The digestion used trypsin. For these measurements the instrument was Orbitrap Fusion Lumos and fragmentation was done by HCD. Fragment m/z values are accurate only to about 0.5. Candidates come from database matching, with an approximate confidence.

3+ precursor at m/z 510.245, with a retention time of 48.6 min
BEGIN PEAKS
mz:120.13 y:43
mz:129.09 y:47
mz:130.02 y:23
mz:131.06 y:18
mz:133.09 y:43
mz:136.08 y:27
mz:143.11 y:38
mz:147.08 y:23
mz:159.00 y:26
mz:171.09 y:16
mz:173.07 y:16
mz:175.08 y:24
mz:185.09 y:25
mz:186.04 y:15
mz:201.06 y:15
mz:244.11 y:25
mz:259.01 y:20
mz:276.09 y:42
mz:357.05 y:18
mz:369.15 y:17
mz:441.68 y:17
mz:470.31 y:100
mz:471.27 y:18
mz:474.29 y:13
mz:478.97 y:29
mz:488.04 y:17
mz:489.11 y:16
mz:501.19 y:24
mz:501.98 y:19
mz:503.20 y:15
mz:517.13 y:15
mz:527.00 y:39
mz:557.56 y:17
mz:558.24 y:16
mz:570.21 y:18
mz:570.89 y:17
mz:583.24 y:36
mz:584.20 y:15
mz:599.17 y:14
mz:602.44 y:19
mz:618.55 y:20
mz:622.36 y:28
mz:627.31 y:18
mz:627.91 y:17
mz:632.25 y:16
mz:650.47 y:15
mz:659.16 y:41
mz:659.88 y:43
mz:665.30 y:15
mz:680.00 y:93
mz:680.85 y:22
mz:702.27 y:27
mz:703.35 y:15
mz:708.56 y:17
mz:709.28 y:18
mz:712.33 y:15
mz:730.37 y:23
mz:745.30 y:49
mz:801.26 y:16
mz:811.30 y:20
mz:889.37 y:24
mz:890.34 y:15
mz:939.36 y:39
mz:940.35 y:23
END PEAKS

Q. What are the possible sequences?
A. DC[+57.0215]NSLGADIITH[+57.0215]R [0.90]

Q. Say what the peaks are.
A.
| m/z | ion |
|---|---|
| 175.08 | y1+ |
| 276.09 | b2+ |
| 369.15 | y2+ |
| 441.68 | y7++ |
| 470.31 | y3+ or y8++ |
| 527.00 | y9++ |
| 570.21 | y10++ |
| 583.24 | y4+ |
| 584.20 | y4+ 13C |
| 627.31 | y11++ |
| 811.30 | y6+ |
| 939.36 | y8+ |
| 940.35 | y8+ 13C |

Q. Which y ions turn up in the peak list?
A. y1, y2, y4, y6, y7, y8, y9, y10 and y11.

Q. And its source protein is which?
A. GST C-terminal domain-containing protein (A0A913XX41), residues 18 to 30.